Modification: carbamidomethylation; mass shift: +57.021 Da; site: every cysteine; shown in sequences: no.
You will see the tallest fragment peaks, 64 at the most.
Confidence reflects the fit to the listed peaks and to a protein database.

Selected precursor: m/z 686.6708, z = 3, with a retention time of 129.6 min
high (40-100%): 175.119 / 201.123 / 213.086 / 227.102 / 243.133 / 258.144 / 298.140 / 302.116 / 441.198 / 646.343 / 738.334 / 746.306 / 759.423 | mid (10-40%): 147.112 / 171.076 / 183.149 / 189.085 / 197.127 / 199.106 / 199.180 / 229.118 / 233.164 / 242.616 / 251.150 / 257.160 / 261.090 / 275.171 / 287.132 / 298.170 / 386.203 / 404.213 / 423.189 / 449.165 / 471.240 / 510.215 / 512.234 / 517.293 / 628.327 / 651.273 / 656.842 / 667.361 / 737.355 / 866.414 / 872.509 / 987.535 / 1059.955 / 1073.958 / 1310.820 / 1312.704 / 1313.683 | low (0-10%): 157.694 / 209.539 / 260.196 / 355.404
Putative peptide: STMEPEAPDLDLIEIEQK 99%
PTMs: none
Theoretical neutral mass: 2056.9875 Da
Share of listed intensity explained: 55%
Source protein: Sorting nexin-9 (Snx9, Q91VH2)
Position in protein: 381-398
Organism: Mus musculus
Neutral mass: 2056.991 Da
Cleavage: one end was not made by the enzyme
Order not fixed by the main ion series: S1-T2, M3-E4, P5-A7, P8-L10
Annotation:
646.343  y5
298.140  int(PEA)
759.423  y6
441.198  int(PDLD)
258.144  y2-NH3
746.306  b7
302.116  b3-H2O
872.509  y7
517.293  y4
1312.704  y11
987.535  y8
449.165  b4
147.112  y1
510.215  int(PEAPD)
275.171  y2
189.085  b2
667.361  int(PDLDLI)
404.213  y3
386.203  y3-H2O
171.076  b2-H2O
628.327  y5-H2O
257.160  y2-H2O
656.842  y11(2+)
471.240  int(DLIE)

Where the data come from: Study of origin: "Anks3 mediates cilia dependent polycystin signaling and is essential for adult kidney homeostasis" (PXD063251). The sample originates from Mus musculus. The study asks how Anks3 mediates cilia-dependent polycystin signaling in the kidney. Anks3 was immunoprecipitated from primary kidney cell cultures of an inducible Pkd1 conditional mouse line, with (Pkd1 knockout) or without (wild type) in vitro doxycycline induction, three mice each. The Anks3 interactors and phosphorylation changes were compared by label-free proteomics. Sample details: strain: Pkd1 flox/flox; Pax8rtTA; TetOCre; material: primary kidney cell culture; extract: anti-Anks3 immunoprecipitate, 75 kDa gel band. Peptides were produced with trypsin as the protease. Analysis was carried out on Q Exactive Plus.